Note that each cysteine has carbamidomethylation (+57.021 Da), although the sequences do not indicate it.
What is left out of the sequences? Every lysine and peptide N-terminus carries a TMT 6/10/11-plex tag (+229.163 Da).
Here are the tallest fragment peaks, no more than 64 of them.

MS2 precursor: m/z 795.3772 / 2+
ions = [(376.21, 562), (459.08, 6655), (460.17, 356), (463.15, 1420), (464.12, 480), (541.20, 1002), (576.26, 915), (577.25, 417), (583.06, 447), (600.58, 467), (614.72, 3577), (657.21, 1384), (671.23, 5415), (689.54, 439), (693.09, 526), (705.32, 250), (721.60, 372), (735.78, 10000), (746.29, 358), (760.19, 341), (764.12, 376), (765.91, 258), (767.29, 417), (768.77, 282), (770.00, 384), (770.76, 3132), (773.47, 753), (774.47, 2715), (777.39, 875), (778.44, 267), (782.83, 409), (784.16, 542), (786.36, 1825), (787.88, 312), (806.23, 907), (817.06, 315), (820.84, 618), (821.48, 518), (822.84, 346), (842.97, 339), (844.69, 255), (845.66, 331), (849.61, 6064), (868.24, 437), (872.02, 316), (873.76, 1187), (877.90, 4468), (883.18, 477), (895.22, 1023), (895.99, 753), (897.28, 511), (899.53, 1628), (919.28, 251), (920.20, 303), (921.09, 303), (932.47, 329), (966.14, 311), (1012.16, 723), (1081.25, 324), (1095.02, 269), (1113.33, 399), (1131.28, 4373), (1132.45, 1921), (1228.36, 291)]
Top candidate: NDPHLCDFIET - 0.99
Modifications: only the fixed ones; Calculated monoisotopic mass: 1588.7394 Da; Cleavages seen: 6 of 10; Termini: one end was not made by the enzyme; Stretches of unproven order: N1-D2, P3-H4, C6-D7, F8-I9
Peaks accounted for: 459.08 b2, 460.17 b2 iso1, 541.20 b7 2+, 614.72 b8 2+ or y10-H2O 2+, 671.23 b9 2+, 693.09 b4, 735.78 b10 2+, 784.16 y6, 786.36 precursor-H2O 2+, 806.23 b5, 897.28 y7, 1081.25 b7, 1113.33 y9-H2O, 1131.28 y9, 1132.45 y9 iso1

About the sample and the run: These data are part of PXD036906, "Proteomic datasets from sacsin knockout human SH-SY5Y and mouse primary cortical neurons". The sample material stems from Mus musculus. Digestion: trypsin. Acquired with CID fragmentation. Low-resolution MS/MS; allow 0.5 m/z on fragment masses.